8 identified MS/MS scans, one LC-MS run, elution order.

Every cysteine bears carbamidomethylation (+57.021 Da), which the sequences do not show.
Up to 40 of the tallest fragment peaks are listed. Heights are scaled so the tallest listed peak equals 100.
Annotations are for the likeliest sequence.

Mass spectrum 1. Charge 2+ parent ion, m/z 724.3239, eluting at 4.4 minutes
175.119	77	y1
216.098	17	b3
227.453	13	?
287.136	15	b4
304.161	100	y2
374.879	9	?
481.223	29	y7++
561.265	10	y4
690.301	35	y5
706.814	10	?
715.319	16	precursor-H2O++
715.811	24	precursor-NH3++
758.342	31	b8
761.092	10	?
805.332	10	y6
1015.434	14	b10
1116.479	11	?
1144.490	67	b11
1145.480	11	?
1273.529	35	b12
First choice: ASGAAERDEQEER 0.99
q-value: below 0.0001
Taxon: Myxococcus xanthus
Stretches of unproven order: A1-G3, A5-E6

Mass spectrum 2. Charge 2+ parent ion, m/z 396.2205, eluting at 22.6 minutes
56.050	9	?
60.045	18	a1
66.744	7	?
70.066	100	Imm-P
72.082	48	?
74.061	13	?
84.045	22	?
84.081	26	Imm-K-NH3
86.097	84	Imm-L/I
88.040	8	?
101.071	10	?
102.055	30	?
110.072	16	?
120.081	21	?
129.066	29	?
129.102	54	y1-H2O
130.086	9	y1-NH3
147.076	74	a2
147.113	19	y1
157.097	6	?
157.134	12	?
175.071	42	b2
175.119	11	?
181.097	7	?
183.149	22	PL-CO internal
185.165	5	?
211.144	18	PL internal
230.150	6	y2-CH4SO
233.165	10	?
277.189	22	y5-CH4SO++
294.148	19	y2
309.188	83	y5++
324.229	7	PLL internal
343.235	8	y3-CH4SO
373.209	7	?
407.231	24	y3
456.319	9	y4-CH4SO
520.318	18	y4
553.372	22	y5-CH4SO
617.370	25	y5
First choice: SSPLLM(+15.99)K 0.99
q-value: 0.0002
Taxon: Myxococcus xanthus
Stretches of unproven order: none

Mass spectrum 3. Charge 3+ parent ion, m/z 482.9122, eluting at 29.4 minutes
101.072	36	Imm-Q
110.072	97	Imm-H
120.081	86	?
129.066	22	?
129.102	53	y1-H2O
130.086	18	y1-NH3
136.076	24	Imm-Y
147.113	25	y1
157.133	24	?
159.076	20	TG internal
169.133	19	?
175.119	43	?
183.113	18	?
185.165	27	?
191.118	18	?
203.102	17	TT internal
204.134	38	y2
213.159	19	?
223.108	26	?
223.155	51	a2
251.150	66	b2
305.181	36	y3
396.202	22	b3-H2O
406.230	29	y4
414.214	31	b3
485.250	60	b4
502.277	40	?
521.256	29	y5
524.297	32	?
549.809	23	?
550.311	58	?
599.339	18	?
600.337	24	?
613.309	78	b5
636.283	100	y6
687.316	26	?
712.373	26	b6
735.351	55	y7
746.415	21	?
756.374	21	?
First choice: HIYAQVVDDTTGK 0.99
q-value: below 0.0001
Taxon: Myxococcus xanthus
Stretches of unproven order: H1-I2

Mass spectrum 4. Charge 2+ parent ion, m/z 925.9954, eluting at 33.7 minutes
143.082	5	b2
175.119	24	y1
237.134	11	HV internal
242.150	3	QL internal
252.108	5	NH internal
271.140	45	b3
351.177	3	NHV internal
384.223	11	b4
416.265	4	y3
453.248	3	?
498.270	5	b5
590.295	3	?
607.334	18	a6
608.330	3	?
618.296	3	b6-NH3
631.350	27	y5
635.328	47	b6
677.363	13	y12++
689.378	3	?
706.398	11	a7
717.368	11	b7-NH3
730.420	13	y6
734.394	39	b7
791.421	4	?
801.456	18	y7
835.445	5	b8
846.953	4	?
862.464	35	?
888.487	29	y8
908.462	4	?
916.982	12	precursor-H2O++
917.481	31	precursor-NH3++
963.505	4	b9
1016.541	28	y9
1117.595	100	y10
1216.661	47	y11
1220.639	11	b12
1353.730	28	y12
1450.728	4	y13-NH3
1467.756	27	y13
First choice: AAQLNHVTQSAVSQQIR 0.99
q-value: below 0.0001
Taxon: Myxococcus xanthus
Stretches of unproven order: S13-Q14, Q15-I16

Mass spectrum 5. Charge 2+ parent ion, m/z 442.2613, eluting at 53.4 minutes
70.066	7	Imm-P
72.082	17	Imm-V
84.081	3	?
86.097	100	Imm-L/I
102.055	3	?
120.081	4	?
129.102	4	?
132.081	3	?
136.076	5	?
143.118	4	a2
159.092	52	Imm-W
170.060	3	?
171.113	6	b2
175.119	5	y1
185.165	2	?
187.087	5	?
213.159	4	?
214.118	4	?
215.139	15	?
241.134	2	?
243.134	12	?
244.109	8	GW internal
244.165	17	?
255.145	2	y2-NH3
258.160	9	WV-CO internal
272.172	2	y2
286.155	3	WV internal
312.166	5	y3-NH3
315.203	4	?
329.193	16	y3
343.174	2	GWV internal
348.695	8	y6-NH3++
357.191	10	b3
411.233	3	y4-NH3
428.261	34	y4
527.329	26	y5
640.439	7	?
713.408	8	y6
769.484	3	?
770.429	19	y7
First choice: LGWVVGPR 0.99
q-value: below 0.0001
Taxon: Myxococcus xanthus
Stretches of unproven order: none

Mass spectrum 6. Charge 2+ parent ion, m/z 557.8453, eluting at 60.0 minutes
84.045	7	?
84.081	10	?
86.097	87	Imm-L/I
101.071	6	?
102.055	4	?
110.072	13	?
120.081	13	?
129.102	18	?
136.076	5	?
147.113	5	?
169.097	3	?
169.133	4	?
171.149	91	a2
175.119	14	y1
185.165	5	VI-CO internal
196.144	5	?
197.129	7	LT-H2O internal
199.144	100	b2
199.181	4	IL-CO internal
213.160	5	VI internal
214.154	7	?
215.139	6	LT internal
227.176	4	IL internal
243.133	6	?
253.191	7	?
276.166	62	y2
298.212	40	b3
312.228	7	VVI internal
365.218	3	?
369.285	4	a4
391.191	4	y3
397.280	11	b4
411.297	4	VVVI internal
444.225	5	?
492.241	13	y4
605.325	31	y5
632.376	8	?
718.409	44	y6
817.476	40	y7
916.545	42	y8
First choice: VVVVILTDTR 0.99
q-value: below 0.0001
Taxon: Myxococcus xanthus
Stretches of unproven order: none

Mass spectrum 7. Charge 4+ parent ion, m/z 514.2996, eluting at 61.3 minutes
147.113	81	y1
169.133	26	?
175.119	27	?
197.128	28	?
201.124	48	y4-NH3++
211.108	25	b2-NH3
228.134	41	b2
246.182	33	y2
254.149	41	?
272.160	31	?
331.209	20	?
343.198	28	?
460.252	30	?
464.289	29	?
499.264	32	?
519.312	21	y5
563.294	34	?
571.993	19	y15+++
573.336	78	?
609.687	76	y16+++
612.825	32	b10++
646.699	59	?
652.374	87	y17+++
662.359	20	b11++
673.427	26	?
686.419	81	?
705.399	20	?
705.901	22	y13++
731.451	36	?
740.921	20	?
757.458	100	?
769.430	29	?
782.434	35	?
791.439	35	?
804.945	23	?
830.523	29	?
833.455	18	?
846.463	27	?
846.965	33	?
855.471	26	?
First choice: VQLFRPDRPDVVITATVK 0.99
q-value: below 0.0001
Taxon: Myxococcus xanthus
Stretches of unproven order: F4-R5, P6-D10, V12-I13, T14-T16
Further peaks fit a co-eluting peptide: ASIAILEGVR/2 at m/z 514.81, with y1 175.12, b3 272.16, y3 331.21, b4 343.20, y4 460.25, y5 573.34, y6 686.42, y7 757.46

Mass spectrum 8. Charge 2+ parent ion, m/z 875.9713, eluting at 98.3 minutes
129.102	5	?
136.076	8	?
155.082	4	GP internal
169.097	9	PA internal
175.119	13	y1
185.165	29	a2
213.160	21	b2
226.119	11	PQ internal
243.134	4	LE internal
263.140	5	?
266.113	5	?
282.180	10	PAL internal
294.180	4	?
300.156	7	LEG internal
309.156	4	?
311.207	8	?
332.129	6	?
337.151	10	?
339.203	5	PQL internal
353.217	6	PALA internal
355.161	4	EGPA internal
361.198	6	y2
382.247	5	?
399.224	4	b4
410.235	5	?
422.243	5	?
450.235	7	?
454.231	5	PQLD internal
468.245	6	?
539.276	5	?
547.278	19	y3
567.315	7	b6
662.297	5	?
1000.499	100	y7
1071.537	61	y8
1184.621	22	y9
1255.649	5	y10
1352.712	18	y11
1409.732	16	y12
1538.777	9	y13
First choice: VLEGPALAPQLDWWR 0.99
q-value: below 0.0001
Taxon: Myxococcus xanthus
Stretches of unproven order: V1-L2, P9-D12

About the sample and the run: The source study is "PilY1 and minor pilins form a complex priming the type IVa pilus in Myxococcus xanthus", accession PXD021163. Organism: Myxococcus xanthus DK 1622. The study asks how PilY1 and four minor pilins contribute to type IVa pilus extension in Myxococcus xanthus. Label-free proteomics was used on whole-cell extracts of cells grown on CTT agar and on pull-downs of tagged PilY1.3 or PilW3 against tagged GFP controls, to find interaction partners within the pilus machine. The protein sample was treated with trypsin for digestion. The instrument in this experiment was Q Exactive.